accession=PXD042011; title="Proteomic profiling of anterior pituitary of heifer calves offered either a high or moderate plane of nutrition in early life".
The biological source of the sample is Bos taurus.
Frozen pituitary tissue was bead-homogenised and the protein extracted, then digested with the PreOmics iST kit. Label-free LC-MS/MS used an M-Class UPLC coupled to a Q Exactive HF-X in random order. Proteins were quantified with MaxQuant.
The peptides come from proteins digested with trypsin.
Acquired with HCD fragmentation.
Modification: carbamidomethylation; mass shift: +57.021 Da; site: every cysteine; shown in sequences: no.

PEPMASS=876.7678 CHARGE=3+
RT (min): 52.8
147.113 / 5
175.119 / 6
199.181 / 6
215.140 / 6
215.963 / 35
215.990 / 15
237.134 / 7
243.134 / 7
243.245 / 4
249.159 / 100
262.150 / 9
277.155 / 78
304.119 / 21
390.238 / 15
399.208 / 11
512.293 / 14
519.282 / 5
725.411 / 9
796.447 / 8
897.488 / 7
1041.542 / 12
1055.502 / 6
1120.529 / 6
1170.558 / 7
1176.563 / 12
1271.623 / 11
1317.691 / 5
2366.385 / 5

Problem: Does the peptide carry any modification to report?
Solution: No reportable modification.

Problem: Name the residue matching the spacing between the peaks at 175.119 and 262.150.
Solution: The two peaks differ by 87.031; this matches serine (S), residue mass 87.032.

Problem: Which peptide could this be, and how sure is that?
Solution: YLLEGTAETHELTEGSTANVLHSR
Reliability: 99%

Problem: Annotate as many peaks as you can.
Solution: 175.119: y1, 262.150: y2, 399.208: y3, 512.293: y4, 725.411: y6, 796.447: y7, 897.488: y8, 1041.542: y10, 1271.623: y12, 1055.502: y20++, 1176.563: y22++, 277.155: b2, 390.238: b3, 519.282: b4, 249.159: a2, 215.140: int LT, 243.134: int LE

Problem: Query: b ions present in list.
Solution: b2, b3 and b4.

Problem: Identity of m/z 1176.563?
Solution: For m/z 1176.563, the assignment is y22++: the last 22 residues (LEGTAETHELTEGSTANVLHSR), charge 2+.

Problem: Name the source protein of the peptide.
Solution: Vacuolar protein sorting 13 homolog C (VPS13C, E1BPX1), residues 2682 to 2705.

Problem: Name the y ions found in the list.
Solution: y1, y2, y3, y4, y6, y7, y8, y10, y12, y20 and y22.